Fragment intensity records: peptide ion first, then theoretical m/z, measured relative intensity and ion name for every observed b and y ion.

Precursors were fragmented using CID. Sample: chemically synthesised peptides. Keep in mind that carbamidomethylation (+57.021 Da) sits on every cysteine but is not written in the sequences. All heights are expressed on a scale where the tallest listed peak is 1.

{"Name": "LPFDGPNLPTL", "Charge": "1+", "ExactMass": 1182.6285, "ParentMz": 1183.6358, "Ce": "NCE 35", "productMz": [443.286, 473.239, 530.261, 627.314, 654.382, 711.404, 741.357, 826.430, 854.441, 951.493, 973.499, 1052.541, 1070.552], "int": [0.010, 0.050, 0.020, 0.040, 0.120, 0.230, 0.310, 0.400, 1.000, 0.030, 0.050, 0.150, 0.140], "annotation": ["y4+", "b4+", "b5+", "b6+", "y6+", "y7+", "b7+", "y8+", "b8+", "b9+", "y9+", "b10+", "y10+"]}

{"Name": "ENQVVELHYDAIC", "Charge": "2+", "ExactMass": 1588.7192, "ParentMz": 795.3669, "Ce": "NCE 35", "productMz": [244.093, 292.133, 363.170, 372.151, 471.220, 475.241, 478.197, 556.772, 560.261, 570.288, 609.795, 614.286, 641.260, 649.804, 673.824, 699.331, 706.346, 730.846, 778.319, 812.415, 891.403, 949.474, 1020.445, 1112.537, 1119.514, 1218.582, 1227.564, 1298.601, 1346.641, 1411.685], "int": [0.020, 0.210, 0.050, 0.050, 0.130, 0.040, 0.020, 0.010, 0.010, 0.110, 0.040, 0.040, 0.180, 0.440, 0.080, 0.090, 0.360, 0.040, 0.350, 0.050, 0.190, 0.100, 0.450, 0.050, 0.380, 0.120, 0.140, 0.410, 0.020, 1.000], "annotation": ["b2+", "y2+", "y3+", "b3+", "b4+", "b8++", "y4+", "b9++", "y9++", "b5+", "y10++", "b10++", "y5+", "b11++", "y11++", "b6+", "b12++", "y12++", "y6+", "b7+", "y7+", "b8+", "y8+", "b9+", "y9+", "y10+", "b10+", "b11+", "y11+", "b12+"]}

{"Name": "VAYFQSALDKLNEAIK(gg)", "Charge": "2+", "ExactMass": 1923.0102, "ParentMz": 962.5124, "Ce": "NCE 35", "productMz": [334.176, 374.240, 445.277, 481.245, 522.788, 562.293, 574.320, 579.330, 609.303, 614.848, 675.856, 688.362, 696.335, 722.394, 740.378, 767.372, 775.896, 795.928, 801.446, 832.438, 877.460, 880.456, 912.978, 929.541, 995.483, 1044.568, 1123.578, 1157.652, 1228.690, 1236.662, 1315.722, 1350.705, 1443.780, 1479.748, 1550.785, 1590.849, 1663.869], "int": [0.050, 0.520, 0.270, 0.060, 0.040, 0.010, 0.110, 0.020, 0.100, 0.010, 0.030, 0.240, 0.040, 0.040, 0.090, 0.350, 0.090, 0.130, 0.140, 0.070, 0.180, 0.320, 0.080, 0.340, 0.190, 0.420, 0.100, 0.310, 0.210, 0.460, 0.380, 0.230, 0.070, 0.350, 0.370, 0.040, 1.000], "annotation": ["b3+", "y2+", "y3+", "b4+", "y8++", "b10++", "y4+", "y9++", "b5+", "y10++", "b12++", "y5+", "b6+", "y12++", "b13++", "b7+", "b14++", "y13++", "y6+", "b15++", "y14++", "b8+", "y15++", "y7+", "b9+", "y8+", "b10+", "y9+", "y10+", "b11+", "y11+", "b12+", "y12+", "b13+", "b14+", "y13+", "b15+"]}

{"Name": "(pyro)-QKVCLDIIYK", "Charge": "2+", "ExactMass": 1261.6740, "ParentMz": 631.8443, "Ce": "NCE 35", "productMz": [240.134, 310.176, 339.203, 382.731, 420.718, 423.260, 462.747, 477.260, 499.233, 512.281, 536.344, 558.792, 576.328, 612.317, 651.371, 727.344, 764.455, 840.428, 924.486, 953.512, 1023.554, 1116.576], "int": [0.180, 0.650, 0.310, 0.030, 0.010, 0.410, 0.020, 0.020, 0.190, 0.110, 0.550, 0.040, 0.060, 0.340, 0.540, 0.460, 0.510, 0.360, 1.000, 0.680, 0.530, 0.230], "annotation": ["b2+", "y2+", "b3+", "y6++", "b7++", "y3+", "y7++", "b8++", "b4+", "y8++", "y4+", "b9++", "y9++", "b5+", "y5+", "b6+", "y6+", "b7+", "y7+", "b8+", "y8+", "b9+"]}

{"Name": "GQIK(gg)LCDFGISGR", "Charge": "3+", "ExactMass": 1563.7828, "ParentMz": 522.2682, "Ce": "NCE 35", "productMz": [175.119, 186.087, 216.632, 232.140, 245.143, 271.158, 299.171, 319.172, 327.700, 376.190, 407.716, 432.257, 456.206, 465.229, 489.278, 512.748, 538.763, 541.309, 567.274, 623.816, 633.817, 636.346, 654.393, 667.332, 690.359, 695.843, 751.373, 814.424, 911.404, 929.451, 1133.541], "int": [0.030, 0.330, 0.020, 0.090, 0.010, 0.030, 0.230, 0.710, 0.020, 0.060, 0.070, 0.270, 0.320, 0.090, 1.000, 0.260, 0.410, 0.220, 0.170, 0.340, 0.820, 0.200, 0.210, 0.130, 0.710, 0.010, 0.170, 0.050, 0.030, 0.050, 0.010], "annotation": ["y1+", "b2+", "y4++", "y2+", "y5++", "b4++", "b3+", "y3+", "b5++", "y7++", "b6++", "y4+", "y8++", "b7++", "y5+", "y9++", "b8++", "b4+", "b9++", "b10++", "y10++", "y6+", "b5+", "b11++", "y11++", "b12++", "y7+", "b6+", "y8+", "b7+", "b9+"]}

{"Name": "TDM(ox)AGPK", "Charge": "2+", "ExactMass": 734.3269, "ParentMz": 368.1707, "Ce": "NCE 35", "productMz": [147.113, 217.082, 244.166, 260.133, 301.187, 317.647, 372.224, 435.154, 492.176, 519.260, 589.229, 634.286], "int": [0.040, 0.360, 0.150, 0.020, 0.280, 0.120, 0.100, 0.070, 0.070, 1.000, 0.040, 0.360], "annotation": ["y1+", "b2+", "y2+", "y5++", "y3+", "y6++", "y4+", "b4+", "b5+", "y5+", "b6+", "y6+"]}